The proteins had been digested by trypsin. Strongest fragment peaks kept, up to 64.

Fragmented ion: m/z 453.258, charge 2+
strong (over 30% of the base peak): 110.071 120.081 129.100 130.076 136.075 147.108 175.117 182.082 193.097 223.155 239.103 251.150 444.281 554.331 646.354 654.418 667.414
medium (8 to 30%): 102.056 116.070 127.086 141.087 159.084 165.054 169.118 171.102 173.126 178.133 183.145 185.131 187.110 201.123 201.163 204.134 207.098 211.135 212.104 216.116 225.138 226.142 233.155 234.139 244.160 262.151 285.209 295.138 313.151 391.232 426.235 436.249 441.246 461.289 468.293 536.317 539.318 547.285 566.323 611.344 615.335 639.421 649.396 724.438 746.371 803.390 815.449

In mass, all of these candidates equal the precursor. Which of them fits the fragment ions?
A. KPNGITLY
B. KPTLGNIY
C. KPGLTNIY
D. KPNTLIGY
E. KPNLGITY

D fits best.

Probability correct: 0.98
Identified fragments: 182.082: y1, 239.103: y2, 566.323: y5, 441.246: b4, 554.331: b5, 667.414: b6, 724.438: b7, 536.317: b5-H2O, 639.421: a6, 313.151: int. PNT, 426.235: int. PNTL, 539.318: int. PNTLI, 136.075: imm. Y